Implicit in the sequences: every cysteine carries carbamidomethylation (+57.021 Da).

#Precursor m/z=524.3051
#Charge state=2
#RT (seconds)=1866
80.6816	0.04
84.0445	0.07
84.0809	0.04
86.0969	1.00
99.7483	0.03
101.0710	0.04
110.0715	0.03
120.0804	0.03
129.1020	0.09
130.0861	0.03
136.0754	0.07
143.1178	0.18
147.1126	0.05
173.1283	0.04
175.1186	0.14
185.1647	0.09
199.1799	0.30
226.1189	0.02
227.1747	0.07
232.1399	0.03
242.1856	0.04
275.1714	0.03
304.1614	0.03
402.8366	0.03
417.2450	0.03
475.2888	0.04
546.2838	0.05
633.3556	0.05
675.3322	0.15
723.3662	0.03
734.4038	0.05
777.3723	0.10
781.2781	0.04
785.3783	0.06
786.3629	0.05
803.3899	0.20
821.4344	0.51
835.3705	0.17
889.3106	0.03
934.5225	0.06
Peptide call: IISTGTSLQK
Estimated confidence: 0.99
Modifications: none
Share of listed intensity explained: 59%
Protein: Erythrocyte membrane protein, putative (A0A5K4F7L8)
Protein's organism: Schistosoma mansoni
Observed mass: 1046.596 Da
Residues whose order the peaks leave open: G5-T6, S7-L8
Ions assigned: 147.1126 y1; 275.1714 y2; 475.2888 y4; 633.3556 y6; 734.4038 y7; 821.4344 y8; 934.5225 y9; 227.1747 b2; 129.1020 y1-H2O; 130.0861 y1-NH3; 199.1799 a2; 84.0445 immonium Q-NH3; 84.0809 immonium K-NH3; 86.0969 immonium L/I; 101.0710 immonium Q

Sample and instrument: Material from Schistosoma mansoni was analysed. Sample details: material: esophageal fragment of adult worm; time: adult, 45 days after mouse infection. Cleaved with trypsin. Which instrument? Q Exactive HF.